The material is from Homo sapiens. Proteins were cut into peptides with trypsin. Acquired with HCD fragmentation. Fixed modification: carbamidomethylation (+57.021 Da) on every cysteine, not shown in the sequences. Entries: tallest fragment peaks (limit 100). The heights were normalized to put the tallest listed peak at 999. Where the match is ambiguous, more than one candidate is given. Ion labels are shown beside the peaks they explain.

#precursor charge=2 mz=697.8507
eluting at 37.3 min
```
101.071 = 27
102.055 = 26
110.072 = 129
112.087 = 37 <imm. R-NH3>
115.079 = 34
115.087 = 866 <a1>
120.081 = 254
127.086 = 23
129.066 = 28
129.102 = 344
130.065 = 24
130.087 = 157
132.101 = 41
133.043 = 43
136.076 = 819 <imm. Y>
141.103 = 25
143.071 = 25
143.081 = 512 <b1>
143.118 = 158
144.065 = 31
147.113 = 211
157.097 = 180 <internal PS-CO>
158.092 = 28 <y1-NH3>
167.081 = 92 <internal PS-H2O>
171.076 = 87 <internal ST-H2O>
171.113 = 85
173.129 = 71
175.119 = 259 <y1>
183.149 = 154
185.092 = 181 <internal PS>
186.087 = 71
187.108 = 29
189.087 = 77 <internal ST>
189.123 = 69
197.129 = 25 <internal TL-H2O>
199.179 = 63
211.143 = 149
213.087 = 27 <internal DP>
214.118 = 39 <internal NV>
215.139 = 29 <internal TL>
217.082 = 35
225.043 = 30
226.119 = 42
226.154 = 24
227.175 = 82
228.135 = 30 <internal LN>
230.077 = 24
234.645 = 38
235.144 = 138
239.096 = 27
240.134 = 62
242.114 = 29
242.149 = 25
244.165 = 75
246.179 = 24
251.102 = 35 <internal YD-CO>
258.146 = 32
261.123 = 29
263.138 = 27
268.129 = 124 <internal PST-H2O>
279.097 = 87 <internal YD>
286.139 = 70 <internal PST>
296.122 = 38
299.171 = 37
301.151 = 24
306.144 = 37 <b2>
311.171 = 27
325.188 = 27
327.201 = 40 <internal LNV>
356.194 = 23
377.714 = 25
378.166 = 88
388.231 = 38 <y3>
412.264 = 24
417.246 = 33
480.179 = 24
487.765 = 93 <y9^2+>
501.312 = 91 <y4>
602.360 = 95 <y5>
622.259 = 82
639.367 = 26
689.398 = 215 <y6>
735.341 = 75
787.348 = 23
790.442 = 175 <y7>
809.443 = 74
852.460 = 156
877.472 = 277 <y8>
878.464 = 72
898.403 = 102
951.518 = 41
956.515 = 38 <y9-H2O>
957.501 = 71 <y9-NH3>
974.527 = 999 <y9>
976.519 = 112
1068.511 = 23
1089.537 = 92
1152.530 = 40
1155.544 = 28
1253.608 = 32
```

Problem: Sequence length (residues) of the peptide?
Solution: Length: 12 residues.

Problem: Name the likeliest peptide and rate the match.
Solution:
1. [Carbamyl]-VYDPSTSTLNVR (high)

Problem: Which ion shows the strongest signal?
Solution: The identity of the m/z 974.527 peak is y9: the last 9 residues (PSTSTLNVR), charge 1+.